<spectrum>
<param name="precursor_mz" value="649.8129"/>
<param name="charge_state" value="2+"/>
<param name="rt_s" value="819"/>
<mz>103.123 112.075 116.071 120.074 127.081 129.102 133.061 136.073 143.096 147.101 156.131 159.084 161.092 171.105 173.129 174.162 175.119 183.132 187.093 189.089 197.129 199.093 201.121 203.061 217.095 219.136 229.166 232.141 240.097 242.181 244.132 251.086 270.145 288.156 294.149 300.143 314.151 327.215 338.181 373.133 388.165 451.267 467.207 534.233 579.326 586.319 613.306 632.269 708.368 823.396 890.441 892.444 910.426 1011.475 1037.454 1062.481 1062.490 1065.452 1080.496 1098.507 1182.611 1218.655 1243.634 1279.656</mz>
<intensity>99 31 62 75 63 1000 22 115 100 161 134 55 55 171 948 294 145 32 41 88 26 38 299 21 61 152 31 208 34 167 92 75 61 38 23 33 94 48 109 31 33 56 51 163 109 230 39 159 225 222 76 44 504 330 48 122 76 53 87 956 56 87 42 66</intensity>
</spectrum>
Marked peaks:
ST-CO internal	161.092
a(2)	173.129
y(1)	175.119
ST internal	189.089
b(2)	201.121
b(3)-H2O	270.145
b(3)	288.156
y(2)	338.181
DEQ internal	373.133
y(3)	451.267
y(4)	579.326
y(5)	708.368
y(6)	823.396
y(7)	910.426
y(8)	1011.475
y(9)-H2O	1080.496
y(9)	1098.507
ID: SLSTSDEQLYR
Est. probability: 99%
Modifications: none; Elemental formula: C54H87N15O22; Mass error: -2.9 ppm; Bonds covered: 9 of 10

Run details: Digestion was done with trypsin.